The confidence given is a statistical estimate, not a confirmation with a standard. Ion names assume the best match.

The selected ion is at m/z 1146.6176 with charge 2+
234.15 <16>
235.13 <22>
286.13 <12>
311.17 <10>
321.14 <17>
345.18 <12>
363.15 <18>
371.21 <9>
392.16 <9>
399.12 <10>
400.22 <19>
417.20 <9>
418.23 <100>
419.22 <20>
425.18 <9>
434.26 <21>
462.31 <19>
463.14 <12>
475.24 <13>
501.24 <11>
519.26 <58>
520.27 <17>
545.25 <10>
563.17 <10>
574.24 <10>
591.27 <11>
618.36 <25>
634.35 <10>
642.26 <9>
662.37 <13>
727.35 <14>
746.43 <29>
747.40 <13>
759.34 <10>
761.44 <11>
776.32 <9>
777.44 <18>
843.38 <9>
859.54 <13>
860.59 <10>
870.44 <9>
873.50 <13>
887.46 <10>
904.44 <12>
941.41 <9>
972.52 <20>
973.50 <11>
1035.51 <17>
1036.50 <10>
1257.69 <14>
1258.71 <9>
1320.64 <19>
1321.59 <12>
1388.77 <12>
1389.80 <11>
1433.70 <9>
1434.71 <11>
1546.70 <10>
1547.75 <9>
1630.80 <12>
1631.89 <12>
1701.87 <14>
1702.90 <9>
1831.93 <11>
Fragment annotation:
| m/z | ion |
|---|---|
| 234.15 | y(2) +SK |
| 321.14 | y(3) +S |
| 418.23 | y(4) +P |
| 519.26 | y(5) +T |
| 618.36 | y(6) +V |
| 746.43 | y(7) +K |
| 859.54 | y(8) +I |
| 972.52 | y(9) +L |
| 1257.69 | y(12) +LGD |
| 1388.77 | y(13) +M |
| 1630.80 | y(15) +NQ |
| 1701.87 | y(16) +A |
| 363.15 | b(3) +KAY |
| 462.31 | b(4) +V |
| 591.27 | b(5) +E |
| 662.37 | b(6) +A |
| 776.32 | b(7) +N |
| 904.44 | b(8) +Q |
| 1035.51 | b(9) +M |
| 1320.64 | b(12) +LGD |
| 1433.70 | b(13) +L |
| 1546.70 | b(14) +I |
| 400.22 | y(4)-H2O |
| 501.24 | y(5)-H2O |
| 345.18 | b(3)-H2O |
| 574.24 | b(5)-NH3 |
| 759.34 | b(7)-NH3 |
| 887.46 | b(8)-NH3 |
| 434.26 | a(4) |
| 634.35 | a(6) |
| 419.22 | y(4) iso1 |
| 520.27 | y(5) iso1 |
| 747.40 | y(7) iso1 |
| 973.50 | y(9) iso1 |
| 1036.50 | b(9) iso1 |
| 1258.71 | y(12) iso1 |
| 1321.59 | b(12) iso1 |
| 1389.80 | y(13) iso1 |
| 1547.75 | b(14) iso1 |
| 1631.89 | y(15) iso1 |
| 1702.90 | y(16) iso1 |
Peptide candidates: {"KAYVEANQMLGDLIKVTPSSK": "high"}
Mods: none
Formula: C101H170N26O32S
Theoretical neutral mass: 2291.2195 Da
Intensity explained: 73%
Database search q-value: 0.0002
Protein: Pyruvate carboxylase, mitochondrial (PC, P11498)
Position in protein: 892-912

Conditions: The sample was obtained from Homo sapiens. Streptavidin-agarose affinity purification of biotinylated proteins from one 15 cm dish; on-bead tryptic digestion; LC-MS/MS on LTQ Orbitrap with 45 or 60 min gradients; MaxQuant analysis. Sample details: strain: HEK293A; material: cells; genotype: co-transfected NTD-RRP1B and CTD-PP1g split TurboID; treatment: biotin labeling; time: 4 h biotin labeling; extract: streptavidin affinity purification, on-bead digestion. The proteins underwent trypsin digestion. Data were collected with HCD fragmentation on LTQ Orbitrap. Fragment tolerance: 0.5 m/z.